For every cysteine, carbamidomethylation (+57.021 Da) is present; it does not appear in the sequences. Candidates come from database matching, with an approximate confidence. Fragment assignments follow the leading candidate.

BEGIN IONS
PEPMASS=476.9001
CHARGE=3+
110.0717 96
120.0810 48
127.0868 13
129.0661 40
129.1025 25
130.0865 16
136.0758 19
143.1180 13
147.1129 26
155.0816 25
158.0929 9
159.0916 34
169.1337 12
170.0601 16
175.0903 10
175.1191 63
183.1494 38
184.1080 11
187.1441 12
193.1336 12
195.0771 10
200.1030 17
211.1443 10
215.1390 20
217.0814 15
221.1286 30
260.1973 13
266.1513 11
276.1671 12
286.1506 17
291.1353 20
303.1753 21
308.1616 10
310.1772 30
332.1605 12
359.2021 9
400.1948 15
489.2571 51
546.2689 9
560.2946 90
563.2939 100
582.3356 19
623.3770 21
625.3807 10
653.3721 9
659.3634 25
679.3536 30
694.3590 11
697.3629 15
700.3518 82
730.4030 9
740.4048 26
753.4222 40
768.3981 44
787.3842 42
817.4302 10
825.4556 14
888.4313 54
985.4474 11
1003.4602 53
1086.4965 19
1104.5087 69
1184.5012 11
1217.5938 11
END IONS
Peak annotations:
563.2939	y(4)
110.0717	immonium H
700.3518	y(5)
1104.5087	y(9)
175.1191	y(1)
888.4313	y(7)
1003.4602	y(8)
787.3842	y(6)
183.1494	int(PL-CO)
159.0916	immonium W
215.1390	int(LT)
1086.4965	y(9)-H2O
217.0814	int(TD)
187.1441	int(LT-CO)
276.1671	y(2)
1217.5938	y(10)
985.4474	y(8)-H2O
184.1080	a(2)
308.1616	b(3)-NH3
195.0771	b(2)-NH3
211.1443	int(PL)
546.2689	y(4)-NH3
359.2021	y(3)-H2O
158.0929	y(1)-NH3
Best candidate: NPLTDTSHWTTR [99%]
Modifications: none
Monoisotopic mass: 1427.6793 Da
Precursor error: -0.6 ppm
Share of listed intensity explained: 47%
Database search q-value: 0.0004
Neutral mass: 1427.678 Da

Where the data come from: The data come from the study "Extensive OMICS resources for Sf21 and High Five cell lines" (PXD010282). The study's record names Spodoptera frugiperda and Trichoplusia ni. Recorded for this sample: strain: Sf21; material: cells; extract: tryptic peptides, high pH reversed-phase prefractionated; method: MaxQuant Andromeda peak list, HCD FTMS. Protein cleavage by trypsin. Processing: isotope clusters collapsed and converted to charge 1; other peaks left as measured.